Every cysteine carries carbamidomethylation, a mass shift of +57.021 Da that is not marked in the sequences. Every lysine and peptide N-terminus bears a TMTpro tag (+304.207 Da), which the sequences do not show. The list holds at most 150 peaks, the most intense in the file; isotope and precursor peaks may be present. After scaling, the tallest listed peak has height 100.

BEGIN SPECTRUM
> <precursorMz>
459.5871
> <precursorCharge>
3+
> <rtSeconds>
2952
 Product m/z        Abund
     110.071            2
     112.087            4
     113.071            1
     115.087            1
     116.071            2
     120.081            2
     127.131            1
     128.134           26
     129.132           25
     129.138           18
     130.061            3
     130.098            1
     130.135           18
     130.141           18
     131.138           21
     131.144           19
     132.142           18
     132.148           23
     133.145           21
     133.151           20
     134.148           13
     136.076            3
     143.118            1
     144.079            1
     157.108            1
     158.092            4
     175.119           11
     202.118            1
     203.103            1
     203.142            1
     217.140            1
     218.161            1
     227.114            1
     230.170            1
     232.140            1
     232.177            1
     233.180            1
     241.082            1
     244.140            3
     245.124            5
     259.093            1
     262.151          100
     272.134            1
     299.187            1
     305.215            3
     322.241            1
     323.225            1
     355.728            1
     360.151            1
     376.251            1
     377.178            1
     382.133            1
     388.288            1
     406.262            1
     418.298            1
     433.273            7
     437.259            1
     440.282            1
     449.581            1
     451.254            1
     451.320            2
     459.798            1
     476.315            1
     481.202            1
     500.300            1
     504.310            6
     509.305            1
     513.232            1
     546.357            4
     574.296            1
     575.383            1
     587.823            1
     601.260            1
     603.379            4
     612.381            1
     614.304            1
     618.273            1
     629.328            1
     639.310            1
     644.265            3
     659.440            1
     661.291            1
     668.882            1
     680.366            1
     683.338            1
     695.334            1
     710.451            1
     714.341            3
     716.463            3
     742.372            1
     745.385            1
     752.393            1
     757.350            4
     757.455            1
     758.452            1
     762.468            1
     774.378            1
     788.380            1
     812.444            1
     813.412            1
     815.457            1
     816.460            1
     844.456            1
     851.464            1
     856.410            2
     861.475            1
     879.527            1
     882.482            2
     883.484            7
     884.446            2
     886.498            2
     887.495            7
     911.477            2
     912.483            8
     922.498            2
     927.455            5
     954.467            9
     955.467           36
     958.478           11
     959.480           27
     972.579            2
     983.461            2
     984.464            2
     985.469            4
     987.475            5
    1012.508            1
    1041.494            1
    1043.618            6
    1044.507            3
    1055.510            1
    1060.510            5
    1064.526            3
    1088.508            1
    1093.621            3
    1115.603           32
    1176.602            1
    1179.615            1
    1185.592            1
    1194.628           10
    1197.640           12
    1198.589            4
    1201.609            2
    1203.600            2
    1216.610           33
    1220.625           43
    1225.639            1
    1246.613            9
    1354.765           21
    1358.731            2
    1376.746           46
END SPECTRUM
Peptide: QAVLYVDSR, carrying a sodium ion in place of a proton (+21.982 Da) at an undetermined site
Estimated probability: 90%
Protein's organism: Rattus norvegicus
Neutral mass: 1375.739 Da
Labelled peaks:
  112.087 imm. R-NH3
  127.131 tag reporter
  128.134 tag reporter
  129.132 tag reporter
  129.138 tag reporter
  130.135 tag reporter
  130.141 tag reporter
  131.138 tag reporter
  131.144 tag reporter
  132.142 tag reporter
  132.148 tag reporter
  133.145 tag reporter
  133.151 tag reporter
  134.148 tag reporter
  136.076 imm. Y
  157.108 y1-H2O
  158.092 y1-NH3
  175.119 y1
  244.140 y2-H2O
  245.124 y2-NH3
  262.151 y2
  305.215 cleaved tag
  382.133 y3-NH3
  433.273 b1
  476.315 a2
  481.202 y4-NH3
  504.310 b2
  513.232 internal LYVD[Cation:Na]
  575.383 a3
  603.379 b3
  644.265 y5-NH3
  661.291 y5
  716.463 b4
  757.350 y6-NH3
  774.378 y6
  856.410 y7-NH3
  879.527 b5
  927.455 y8-NH3
  1115.603 b7
  1376.746 parent

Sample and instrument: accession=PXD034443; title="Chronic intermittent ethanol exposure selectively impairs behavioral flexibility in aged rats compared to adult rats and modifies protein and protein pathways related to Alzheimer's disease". The sample is from Rattus norvegicus. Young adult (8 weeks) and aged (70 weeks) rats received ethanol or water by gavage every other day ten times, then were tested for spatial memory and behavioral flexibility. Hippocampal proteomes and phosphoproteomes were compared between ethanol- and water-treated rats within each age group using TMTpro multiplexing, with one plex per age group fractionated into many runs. The sample: material: hippocampus; time: aged (70 weeks old at start); tmt mix: ethanol gavage and water gavage rats; fraction: 1. The peptides result from digestion with trypsin. Instrument = Q Exactive HF.